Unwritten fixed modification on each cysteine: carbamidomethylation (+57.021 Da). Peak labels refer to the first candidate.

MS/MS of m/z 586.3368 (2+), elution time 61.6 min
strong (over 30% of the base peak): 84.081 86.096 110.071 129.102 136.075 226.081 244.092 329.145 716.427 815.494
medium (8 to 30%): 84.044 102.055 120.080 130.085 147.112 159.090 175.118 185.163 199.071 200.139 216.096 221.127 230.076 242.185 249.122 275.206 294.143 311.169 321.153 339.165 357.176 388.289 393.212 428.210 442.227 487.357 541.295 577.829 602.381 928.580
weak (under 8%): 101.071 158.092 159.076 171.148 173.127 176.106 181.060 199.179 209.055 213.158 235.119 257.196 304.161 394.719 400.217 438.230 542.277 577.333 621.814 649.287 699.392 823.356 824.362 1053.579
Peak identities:
m/z 147.11: y1
m/z 275.21: y2
m/z 388.29: y3
m/z 487.36: y4
m/z 602.38: y5
m/z 716.43: y6
m/z 815.49: y7
m/z 928.58: y8
m/z 244.09: b2
m/z 357.18: b3
m/z 129.10: y1-H2O
m/z 130.09: y1-NH3
m/z 257.20: y2-H2O
m/z 699.39: y6-NH3
m/z 226.08: b2-H2O
m/z 339.17: b3-H2O
m/z 438.23: b4-H2O
m/z 102.06: a1
m/z 216.10: a2
m/z 577.33: parent-H2O++
m/z 577.83: parent-NH3++
m/z 185.16: int(IV-CO)
m/z 213.16: int(IV)
m/z 230.08: int(ND)
m/z 242.19: int(IK)
m/z 329.15: int(VND)
m/z 428.21: int(VNDV)
m/z 442.23: int(IVND)
m/z 84.04: immonium E-H2O
m/z 84.08: immonium K-NH3
m/z 86.10: immonium L/I
Candidate: ENIVNDVIKK
Certainty: 99%
Modifications: none
Theoretical neutral mass: 1170.6608 Da
Explained intensity: 69%
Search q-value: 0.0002
Protein: TRAP1 (MEDL_12079, A0A8S3QNR0)
Residues: 288-297
Species: Mytilus edulis

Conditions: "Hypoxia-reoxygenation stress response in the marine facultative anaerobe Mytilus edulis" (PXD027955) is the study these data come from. The sample was obtained from Mytilus edulis. Sample conditions: material: digestive gland mitochondria; extract: phosphoprotein enrichment; treatment: hypoxia-reoxygenation (10 min anoxia, 15 min reoxygenation). Proteins were cut into peptides with trypsin. The spectra were recorded on Q Exactive.